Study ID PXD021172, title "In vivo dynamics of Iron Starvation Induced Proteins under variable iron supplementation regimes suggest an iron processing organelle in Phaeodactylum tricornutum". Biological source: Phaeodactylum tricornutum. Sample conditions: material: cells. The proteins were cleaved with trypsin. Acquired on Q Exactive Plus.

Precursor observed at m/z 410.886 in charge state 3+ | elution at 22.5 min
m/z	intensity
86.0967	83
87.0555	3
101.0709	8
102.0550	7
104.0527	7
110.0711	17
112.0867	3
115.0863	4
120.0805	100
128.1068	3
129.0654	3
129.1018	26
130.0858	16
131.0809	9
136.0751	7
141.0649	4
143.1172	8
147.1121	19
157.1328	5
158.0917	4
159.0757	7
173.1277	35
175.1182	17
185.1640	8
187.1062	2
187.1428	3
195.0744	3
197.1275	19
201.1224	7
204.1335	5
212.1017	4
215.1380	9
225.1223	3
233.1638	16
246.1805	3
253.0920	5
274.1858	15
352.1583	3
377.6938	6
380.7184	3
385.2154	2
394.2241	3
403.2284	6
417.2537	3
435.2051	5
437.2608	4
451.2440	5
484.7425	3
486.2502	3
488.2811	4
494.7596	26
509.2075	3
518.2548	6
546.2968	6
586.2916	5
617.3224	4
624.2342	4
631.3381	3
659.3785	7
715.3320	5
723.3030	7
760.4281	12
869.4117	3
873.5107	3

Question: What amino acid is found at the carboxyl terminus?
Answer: It is arginine (R).

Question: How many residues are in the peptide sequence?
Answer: Residues: 10.

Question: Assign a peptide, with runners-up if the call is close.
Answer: ELSNRLDEVR
Conf.: firm

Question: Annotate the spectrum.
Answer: 86.0967 (Imm-L/I), 494.7596 (y8(2+)), 175.1182 (y1), 274.1858 (y2), 215.1380 (a2), 102.0550 (a1), 403.2284 (y3), 518.2548 (y4), 451.2440 (y7(2+)), 158.0917 (y1-NH3), 394.2241 (y6(2+)), 225.1223 (b2-H2O), 112.0867 (Imm-R-NH3), 486.2502 (y8-NH3(2+)), 87.0555 (Imm-N), 631.3381 (y5), 385.2154 (y3-H2O)
Likely interfering peptide: TVSALTLENKR, 3+, precursor 411.24. Ions: 201.1224 (b2), 417.2537 (y3), 546.2968 (y4), 659.3785 (y5), 760.4281 (y6), 873.5107 (y7)